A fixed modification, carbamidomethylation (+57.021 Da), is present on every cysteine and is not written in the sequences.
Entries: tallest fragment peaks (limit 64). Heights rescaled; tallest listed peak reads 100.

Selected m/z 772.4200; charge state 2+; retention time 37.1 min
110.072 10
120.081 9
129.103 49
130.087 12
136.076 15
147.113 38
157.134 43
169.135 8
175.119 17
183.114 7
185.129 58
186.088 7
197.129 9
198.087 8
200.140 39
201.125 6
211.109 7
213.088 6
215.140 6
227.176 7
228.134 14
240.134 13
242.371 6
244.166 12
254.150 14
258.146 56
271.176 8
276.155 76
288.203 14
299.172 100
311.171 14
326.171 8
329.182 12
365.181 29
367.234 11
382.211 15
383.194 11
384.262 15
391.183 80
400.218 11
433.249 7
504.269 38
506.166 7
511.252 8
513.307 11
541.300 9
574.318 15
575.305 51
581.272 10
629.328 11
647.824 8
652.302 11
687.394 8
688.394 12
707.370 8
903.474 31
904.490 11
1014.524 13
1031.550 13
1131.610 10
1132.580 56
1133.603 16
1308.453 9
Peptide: LANLTQSQIALN(deam)EK
Match confidence: 0.99
Competing matches: none
Modified residues: deamidation on N12
Mass error: +0.1 ppm
Matched intensity: 69%
From protein: Eukaryotic translation initiation factor 3 subunit F (EIF3F, O00303)
Location: 340-353
Taxon: Homo sapiens
Residues the ladder does not order: L1-A2, S7-Q8
Matched peaks: 147.11 y1; 276.16 y2; 391.18 y3; 504.27 y4; 575.31 y5; 688.39 y6; 903.47 y8; 1031.55 y9; 1132.58 y10; 185.13 b2; 299.17 b3; 513.31 b5; 129.10 y1-H2O; 130.09 y1-NH3; 258.15 y2-H2O; 400.22 y7-NH3^2; 1014.52 y9-NH3; 707.37 y13-NH3^2; 157.13 a2; 271.18 a3; 186.09 AN internal; 197.13 LT-H2O internal; 200.14 NL-CO internal; 215.14 LT internal; 228.13 NL internal; 311.17 NLT-H2O internal; 329.18 NLT internal

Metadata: Biological source: Homo sapiens. Fragmentation mode: HCD.